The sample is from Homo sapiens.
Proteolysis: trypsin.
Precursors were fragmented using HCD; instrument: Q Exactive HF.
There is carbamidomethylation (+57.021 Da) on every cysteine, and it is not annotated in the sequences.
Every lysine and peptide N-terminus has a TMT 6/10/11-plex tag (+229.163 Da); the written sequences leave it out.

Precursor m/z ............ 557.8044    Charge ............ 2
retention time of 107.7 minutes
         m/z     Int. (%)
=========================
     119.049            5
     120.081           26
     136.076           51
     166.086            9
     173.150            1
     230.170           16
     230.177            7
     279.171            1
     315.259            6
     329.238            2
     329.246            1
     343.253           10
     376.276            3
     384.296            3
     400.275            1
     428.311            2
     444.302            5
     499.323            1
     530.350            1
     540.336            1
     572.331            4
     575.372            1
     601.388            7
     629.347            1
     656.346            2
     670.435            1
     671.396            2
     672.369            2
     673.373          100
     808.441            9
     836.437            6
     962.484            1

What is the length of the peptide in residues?
The peptide is 7 residues long.

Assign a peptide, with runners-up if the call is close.
1. ITNDYIF: 95%

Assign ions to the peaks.
b(4) 673.373
imm Y 136.076
imm F 120.081
whole tag 230.170
b(1) 343.253
y(1) 166.086
a(5) 808.441
a(1) 315.259
b(5) 836.437
b(2) 444.302
b(4)-NH3 656.346
y(2) 279.171
a(3) 530.350
b(3)-H2O 540.336